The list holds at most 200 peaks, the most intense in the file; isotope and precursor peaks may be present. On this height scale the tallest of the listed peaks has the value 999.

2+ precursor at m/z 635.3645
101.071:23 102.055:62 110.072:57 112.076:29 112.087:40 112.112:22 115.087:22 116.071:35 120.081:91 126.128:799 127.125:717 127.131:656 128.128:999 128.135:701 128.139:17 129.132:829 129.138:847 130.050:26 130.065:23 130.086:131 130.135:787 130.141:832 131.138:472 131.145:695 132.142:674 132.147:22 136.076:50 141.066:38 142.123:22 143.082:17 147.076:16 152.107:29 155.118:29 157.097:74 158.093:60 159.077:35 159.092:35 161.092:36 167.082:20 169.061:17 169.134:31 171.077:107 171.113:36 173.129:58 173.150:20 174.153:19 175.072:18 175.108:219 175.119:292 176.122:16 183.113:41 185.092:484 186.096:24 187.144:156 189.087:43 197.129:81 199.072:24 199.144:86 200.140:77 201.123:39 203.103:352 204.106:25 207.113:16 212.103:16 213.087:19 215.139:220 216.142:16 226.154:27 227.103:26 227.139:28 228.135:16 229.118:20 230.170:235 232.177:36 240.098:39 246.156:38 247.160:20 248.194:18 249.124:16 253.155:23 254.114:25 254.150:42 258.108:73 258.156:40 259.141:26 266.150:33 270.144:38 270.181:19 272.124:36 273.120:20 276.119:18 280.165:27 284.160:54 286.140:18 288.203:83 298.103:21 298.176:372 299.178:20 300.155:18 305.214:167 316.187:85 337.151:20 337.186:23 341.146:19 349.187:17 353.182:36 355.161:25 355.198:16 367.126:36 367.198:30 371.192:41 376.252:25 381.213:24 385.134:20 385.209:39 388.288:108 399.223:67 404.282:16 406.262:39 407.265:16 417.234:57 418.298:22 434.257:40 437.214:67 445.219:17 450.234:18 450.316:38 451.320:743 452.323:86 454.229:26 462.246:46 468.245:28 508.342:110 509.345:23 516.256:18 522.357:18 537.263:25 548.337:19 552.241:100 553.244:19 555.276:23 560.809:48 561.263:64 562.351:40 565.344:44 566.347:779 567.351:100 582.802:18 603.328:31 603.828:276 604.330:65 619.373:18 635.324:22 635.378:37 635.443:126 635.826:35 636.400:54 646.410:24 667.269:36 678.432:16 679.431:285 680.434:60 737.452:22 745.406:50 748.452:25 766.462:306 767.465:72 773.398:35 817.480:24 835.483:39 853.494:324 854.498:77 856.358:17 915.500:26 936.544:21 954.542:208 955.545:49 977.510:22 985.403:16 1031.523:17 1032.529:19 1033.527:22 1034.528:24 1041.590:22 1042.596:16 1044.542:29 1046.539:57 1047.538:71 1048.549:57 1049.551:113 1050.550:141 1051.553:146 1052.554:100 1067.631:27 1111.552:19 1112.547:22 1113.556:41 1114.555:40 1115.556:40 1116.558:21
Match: TTLTSSLDK(tmtpro) 99%
PTMs: a TMTpro tag on K9
Formula: C48[13C]7H97N11[15N]2O20
Precursor mass error: -0.3 ppm
Bond coverage: 7 of 8
Measured neutral mass: 1268.714 Da
Order taken from the database: none
Marked peaks:
- y1, 451.32
- y2, 566.35
- y3, 679.43
- y4, 766.46
- y5, 853.49
- y6, 954.54
- y7, 1067.63
- b2, 203.10
- b3, 316.19
- b4, 417.23
- y2-H2O, 548.34
- y4-H2O, 748.45
- y5-H2O, 835.48
- b2-H2O, 185.09
- b3-H2O, 298.18
- b4-H2O, 399.22
- a2, 175.11
- internal-SS-CO, 147.08
- internal-TS-CO, 161.09
- internal-TS-H2O, 171.08
- internal-SL-CO, 173.13
- internal-SS, 175.07
- internal-SL-H2O, 183.11
- internal-TL-CO, 187.14
- internal-TS, 189.09
- internal-TL-H2O, 197.13
- internal-SL, 201.12
- internal-TL, 215.14
- internal-LD, 229.12
- internal-TSS-H2O, 258.11
- internal-TSS, 276.12
- intact tag, 305.21
- reporter ion, 126.13
- reporter ion, 127.13
- reporter ion, 127.13
- reporter ion, 128.13
- reporter ion, 128.14
- reporter ion, 128.14
- reporter ion, 129.13
- reporter ion, 129.14
- reporter ion, 130.14
- reporter ion, 130.14
- reporter ion, 131.14
- reporter ion, 131.15
- reporter ion, 132.14
- reporter ion, 132.15
- b2-H2O iso1, 186.10
- b2 iso1, 204.11
- internal-TL iso1, 216.14
- b3-H2O iso1, 299.18
- y1 iso1, 452.32
- y2 iso1, 567.35
- y3 iso1, 680.43
- y4 iso1, 767.47
- y5 iso1, 854.50
- y6 iso1, 955.55

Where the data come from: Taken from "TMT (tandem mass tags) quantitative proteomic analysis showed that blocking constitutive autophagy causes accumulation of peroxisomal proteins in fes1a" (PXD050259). The analysed material came from Arabidopsis thaliana. Enzyme: trypsin. Instrument: Q Exactive HF; fragmentation: HCD.